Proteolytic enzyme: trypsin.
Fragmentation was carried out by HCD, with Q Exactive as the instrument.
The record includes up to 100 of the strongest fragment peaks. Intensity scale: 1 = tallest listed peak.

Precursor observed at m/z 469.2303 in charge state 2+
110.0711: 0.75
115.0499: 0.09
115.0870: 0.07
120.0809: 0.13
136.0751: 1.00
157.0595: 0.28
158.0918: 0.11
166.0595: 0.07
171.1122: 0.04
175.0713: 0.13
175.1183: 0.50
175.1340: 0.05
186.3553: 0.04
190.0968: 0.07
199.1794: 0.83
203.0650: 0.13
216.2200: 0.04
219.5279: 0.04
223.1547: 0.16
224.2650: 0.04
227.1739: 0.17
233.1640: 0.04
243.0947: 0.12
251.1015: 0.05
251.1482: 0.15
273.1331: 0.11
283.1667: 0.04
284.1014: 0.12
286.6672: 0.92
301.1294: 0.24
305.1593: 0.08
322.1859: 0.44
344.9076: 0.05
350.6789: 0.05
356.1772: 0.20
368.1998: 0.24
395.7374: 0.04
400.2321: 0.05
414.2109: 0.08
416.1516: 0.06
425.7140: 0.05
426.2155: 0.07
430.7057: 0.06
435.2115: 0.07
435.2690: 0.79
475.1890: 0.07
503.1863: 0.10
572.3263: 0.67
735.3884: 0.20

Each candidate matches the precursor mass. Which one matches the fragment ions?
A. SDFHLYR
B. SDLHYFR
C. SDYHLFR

C
Matched b and y ions per candidate: 5 for A, 6 for B and 10 for C.

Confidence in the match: 99%
Annotation: 110.0711 (imm H); 120.0809 (imm F); 136.0751 (imm Y); 158.0918 (y1-NH3); 175.0713 (a2); 175.1183 (y1); 203.0650 (b2); 223.1547 (int HL-CO); 243.0947 (b4-H2O(2+)); 251.1482 (int HL); 273.1331 (int YH-CO); 286.6672 (y4(2+)); 301.1294 (int YH); 305.1593 (y2-NH3); 322.1859 (y2); 368.1998 (y5(2+)); 414.2109 (int YHL); 416.1516 (int DYH); 425.7140 (y6(2+)); 435.2690 (y3); 475.1890 (a4); 503.1863 (b4); 572.3263 (y4); 735.3884 (y5)